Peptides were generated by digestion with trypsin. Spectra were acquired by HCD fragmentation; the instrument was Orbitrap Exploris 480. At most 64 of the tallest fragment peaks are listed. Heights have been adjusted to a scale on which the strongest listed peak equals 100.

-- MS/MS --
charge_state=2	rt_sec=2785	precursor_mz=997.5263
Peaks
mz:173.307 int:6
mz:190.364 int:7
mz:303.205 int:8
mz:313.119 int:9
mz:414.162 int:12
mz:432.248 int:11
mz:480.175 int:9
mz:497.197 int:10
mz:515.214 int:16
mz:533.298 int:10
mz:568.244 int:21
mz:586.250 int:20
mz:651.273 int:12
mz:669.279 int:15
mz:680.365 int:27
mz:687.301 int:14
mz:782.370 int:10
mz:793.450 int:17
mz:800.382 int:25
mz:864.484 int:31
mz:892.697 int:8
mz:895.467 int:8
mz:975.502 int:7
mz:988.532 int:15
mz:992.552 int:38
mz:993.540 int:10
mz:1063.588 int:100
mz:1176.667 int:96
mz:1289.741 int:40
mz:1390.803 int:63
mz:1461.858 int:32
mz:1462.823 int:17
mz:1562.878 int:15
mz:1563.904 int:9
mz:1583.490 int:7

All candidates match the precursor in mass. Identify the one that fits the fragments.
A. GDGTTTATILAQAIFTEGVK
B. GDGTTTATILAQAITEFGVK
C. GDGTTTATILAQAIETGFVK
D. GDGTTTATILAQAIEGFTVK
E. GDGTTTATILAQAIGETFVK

It is A, GDGTTTATILAQAIFTEGVK.

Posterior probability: 90%
Peaks accounted for:
y3 303.205
b4-H2O 313.119
b5-H2O 414.162
y4 432.248
b6-H2O 515.214
y5 533.298
b7-H2O 586.250
y6 680.365
b8-H2O 687.301
y7 793.450
b9-H2O 800.382
y8 864.484
y9-NH3 975.502
prec-H2O++ 988.532
y9 992.552
y10 1063.588
y11 1176.667
y12 1289.741
y13 1390.803
y14 1461.858
y15 1562.878